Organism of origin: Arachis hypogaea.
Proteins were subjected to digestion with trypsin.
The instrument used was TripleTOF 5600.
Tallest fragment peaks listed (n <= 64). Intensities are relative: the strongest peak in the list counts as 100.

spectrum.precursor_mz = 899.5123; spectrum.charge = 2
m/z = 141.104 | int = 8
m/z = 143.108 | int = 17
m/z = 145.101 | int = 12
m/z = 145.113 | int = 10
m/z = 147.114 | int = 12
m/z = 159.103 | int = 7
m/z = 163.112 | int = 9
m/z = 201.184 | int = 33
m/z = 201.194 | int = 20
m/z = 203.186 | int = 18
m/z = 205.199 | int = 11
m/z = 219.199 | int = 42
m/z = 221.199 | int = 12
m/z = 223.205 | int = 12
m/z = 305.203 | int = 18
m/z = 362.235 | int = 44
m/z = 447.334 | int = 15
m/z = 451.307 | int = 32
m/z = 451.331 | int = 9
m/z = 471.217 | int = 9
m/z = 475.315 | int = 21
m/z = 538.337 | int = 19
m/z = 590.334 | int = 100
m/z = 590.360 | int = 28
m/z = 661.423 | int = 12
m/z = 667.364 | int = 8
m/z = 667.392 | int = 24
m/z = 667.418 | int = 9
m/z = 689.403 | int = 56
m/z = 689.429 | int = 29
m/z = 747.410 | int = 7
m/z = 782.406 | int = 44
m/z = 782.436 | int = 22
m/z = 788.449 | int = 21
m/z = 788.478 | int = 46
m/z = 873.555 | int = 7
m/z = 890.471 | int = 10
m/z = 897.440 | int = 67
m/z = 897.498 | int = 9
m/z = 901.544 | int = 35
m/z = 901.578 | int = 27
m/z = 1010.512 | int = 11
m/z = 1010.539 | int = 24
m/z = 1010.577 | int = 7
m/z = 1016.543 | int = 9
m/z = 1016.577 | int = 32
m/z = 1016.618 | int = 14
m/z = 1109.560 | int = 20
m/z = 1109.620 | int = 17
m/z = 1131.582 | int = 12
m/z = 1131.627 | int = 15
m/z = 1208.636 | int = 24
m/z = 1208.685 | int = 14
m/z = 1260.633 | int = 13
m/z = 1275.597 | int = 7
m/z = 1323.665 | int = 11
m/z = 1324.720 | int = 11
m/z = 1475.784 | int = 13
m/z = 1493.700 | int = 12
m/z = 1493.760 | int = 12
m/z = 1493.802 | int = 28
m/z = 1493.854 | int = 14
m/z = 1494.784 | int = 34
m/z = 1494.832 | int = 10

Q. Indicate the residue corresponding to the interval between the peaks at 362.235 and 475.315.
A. Observed 113.080, residue mass 113.084, matched to leucine or isoleucine (L/I).

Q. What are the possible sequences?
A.
  (itraq8)-GIDVVLN(deam)DESK(itraq8), firm

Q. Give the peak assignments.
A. 362.235 is b1, 475.315 is b2, 590.334 is b3, 667.392 is y3, 689.403 is b4, 782.406 is y4, 788.478 is b5, 897.440 is y5, 901.578 is b6, 1010.539 is y6, 1016.577 is b7, 1109.620 is y7, 1131.627 is b8, 1208.685 is y8

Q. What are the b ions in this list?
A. b1, b2, b3, b4, b5, b6, b7 and b8.

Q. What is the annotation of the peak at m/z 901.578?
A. The ion b6 gives the peak at m/z 901.578; it corresponds to the first 6 residues (GIDVVL), charge 1+.

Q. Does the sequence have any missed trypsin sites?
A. No.